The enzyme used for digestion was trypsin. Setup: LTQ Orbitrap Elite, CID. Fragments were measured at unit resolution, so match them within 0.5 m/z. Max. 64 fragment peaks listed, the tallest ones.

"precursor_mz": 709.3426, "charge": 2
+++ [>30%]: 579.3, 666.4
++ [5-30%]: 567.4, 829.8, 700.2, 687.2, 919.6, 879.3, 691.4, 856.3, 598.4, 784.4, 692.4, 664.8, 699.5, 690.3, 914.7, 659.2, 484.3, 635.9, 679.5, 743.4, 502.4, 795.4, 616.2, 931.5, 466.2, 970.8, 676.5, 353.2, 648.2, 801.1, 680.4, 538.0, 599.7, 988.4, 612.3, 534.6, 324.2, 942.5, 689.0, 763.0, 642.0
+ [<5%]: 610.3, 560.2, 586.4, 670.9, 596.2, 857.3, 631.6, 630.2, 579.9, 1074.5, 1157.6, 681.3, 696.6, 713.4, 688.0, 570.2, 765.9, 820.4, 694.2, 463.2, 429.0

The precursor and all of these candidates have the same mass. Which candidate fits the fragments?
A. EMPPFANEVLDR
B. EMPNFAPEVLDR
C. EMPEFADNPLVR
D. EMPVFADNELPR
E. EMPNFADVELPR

Best fit: C
The matched b and y ions number 4 for A, 5 for B, 9 for C, 3 for D and 3 for E.

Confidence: 99%
Peak annotations:
y10(2+): 579.3
p-H2O(2+): 700.2
b6-H2O: 687.2
y5: 598.4
y7: 784.4
y4: 484.3
y11-H2O(2+): 635.9
b5-H2O: 616.2
y8: 931.5
y10: 1157.6
y6: 713.4
b7: 820.4